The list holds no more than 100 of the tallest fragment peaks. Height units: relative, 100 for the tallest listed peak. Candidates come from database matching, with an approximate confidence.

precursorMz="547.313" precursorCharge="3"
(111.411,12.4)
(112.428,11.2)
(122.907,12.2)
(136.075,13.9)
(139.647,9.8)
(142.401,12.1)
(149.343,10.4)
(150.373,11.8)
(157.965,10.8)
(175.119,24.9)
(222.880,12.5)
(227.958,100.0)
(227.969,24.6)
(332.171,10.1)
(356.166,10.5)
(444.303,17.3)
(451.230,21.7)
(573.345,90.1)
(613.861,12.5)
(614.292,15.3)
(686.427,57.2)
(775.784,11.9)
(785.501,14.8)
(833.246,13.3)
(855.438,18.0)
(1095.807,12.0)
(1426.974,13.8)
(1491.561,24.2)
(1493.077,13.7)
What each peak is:
573.345,b3
686.427,b4
175.119,y1
451.230,y3
855.438,y6
444.303,b2
614.292,y4
785.501,b5
136.075,imm(Y)
Proposed peptide: (+229.16)-TIELVLQYFER
Certainty: confident
Modified residues: a TMT 6/10/11-plex tag on the N-terminus; From protein: Eukaryotic translation initiation factor 3 subunit C (eIF3c, A1ZAX1); Protein's organism: Drosophila melanogaster; Precursor neutral mass: 1638.917 Da; Order not fixed by the main ion series: T1-I2, L6-Q7, F9-E10

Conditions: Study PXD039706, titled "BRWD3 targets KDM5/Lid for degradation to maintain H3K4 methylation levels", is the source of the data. Sampled organism(s): Drosophila melanogaster. Sample details: material: embryos; time: 18-24 h after egg laying; extract: anti-HA immunoprecipitation; mixed conditions: BRWD3-HA IP and Oregon-R control IP, 3 replicates each. Cleaved with trypsin. Instrument = Orbitrap Fusion; fragmentation = HCD.